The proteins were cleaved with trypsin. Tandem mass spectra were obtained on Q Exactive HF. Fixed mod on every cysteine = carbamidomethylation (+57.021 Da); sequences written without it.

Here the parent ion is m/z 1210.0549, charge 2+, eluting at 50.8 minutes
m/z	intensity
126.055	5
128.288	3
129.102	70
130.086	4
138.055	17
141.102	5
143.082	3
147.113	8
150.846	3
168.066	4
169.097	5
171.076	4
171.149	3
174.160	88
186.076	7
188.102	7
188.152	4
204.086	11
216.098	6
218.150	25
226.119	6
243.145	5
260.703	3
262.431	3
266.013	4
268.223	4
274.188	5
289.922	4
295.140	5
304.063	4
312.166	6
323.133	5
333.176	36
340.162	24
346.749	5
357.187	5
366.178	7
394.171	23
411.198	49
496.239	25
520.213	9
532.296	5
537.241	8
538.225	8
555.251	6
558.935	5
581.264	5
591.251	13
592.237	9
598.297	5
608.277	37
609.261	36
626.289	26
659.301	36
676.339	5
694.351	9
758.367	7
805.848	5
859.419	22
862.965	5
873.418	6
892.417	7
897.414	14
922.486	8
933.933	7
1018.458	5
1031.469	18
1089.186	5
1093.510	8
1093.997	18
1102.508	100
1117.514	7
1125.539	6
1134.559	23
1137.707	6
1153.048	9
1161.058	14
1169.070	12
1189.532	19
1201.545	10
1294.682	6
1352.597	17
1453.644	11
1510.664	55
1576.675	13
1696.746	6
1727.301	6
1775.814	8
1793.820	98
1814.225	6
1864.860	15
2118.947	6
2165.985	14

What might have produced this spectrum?
NTPAGNAPSVGTYSAGDTVYYN[+0.9840]AK
Confidence: very strong
Not ruled out: none close

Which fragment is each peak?
y1 = 147.113, y2 = 218.150, y3 = 333.176, y4 = 496.239, y5 = 659.301, y6 = 758.367, y7 = 859.419, y9 = 1031.469, y10 = 1102.508, y11 = 1189.532, y12 = 1352.597, y13 = 1453.644, y14 = 1510.664, y17 = 1793.820, y17++ = 897.414, y18 = 1864.860, y20++ = 1018.458, b2 = 216.098, b6 = 555.251, b7 = 626.289, y1-H2O = 129.102, y1-NH3 = 130.086, y17-H2O = 1775.814, y22-H2O++ = 1093.510, y22-NH3++ = 1093.997, b3-H2O = 295.140, b4-H2O = 366.178, b6-H2O = 537.241, b6-NH3 = 538.225, b7-H2O = 608.277, b7-NH3 = 609.261, b10-NH3 = 892.417, a2 = 188.102, a7 = 598.297, precursor-NH3++ = 1201.545, internal PA-CO = 141.102, internal PA = 169.097, internal PAG = 226.119, internal PAGN = 340.162, internal PAGNA = 411.198